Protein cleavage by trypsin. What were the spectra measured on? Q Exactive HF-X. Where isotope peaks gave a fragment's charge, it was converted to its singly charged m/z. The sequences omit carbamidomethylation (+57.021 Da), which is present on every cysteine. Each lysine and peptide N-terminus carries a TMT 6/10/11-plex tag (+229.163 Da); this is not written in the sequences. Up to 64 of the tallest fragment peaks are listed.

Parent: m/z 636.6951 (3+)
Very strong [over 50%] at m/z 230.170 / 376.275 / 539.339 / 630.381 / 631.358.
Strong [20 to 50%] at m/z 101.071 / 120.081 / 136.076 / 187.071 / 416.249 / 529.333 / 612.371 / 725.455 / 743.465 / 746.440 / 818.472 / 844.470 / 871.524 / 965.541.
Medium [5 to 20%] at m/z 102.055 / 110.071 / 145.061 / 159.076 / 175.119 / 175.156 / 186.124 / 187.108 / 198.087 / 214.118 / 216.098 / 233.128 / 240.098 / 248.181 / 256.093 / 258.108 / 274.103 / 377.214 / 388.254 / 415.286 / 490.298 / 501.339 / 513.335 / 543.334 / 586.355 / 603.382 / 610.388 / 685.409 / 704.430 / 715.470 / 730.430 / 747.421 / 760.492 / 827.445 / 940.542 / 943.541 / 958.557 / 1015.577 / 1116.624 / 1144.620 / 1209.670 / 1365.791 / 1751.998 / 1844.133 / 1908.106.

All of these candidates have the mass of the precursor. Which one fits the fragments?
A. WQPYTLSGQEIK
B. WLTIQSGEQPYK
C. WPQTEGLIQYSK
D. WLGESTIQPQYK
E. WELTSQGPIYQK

Choose B, WLTIQSGEQPYK.

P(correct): 0.99
Peak assignments:
* 101.071 = Q immonium
* 102.055 = E immonium
* 136.076 = Y immonium
* 145.061 = internal SG
* 159.076 = internal GE-CO
* 187.071 = internal GE
* 198.087 = internal QS-H2O
* 216.098 = internal QS
* 230.170 = tag ion
* 240.098 = internal EQ-H2O
* 256.093 = internal SGE-H2O
* 258.108 = internal EQ
* 274.103 = internal SGE
* 376.275 = y(1)
* 388.254 = a(1)
* 416.249 = b(1)
* 501.339 = a(2)
* 529.333 = b(2)
* 539.339 = y(2)
* 612.371 = b(3)-H2O
* 630.381 = b(3)
* 715.470 = a(4)
* 725.455 = b(4)-H2O
* 743.465 = b(4)
* 746.440 = y(4)-H2O
* 747.421 = y(4)-NH3
* 871.524 = b(5)
* 940.542 = b(6)-H2O
* 958.557 = b(6)
* 1015.577 = b(7)
* 1116.624 = a(8)
* 1144.620 = b(8)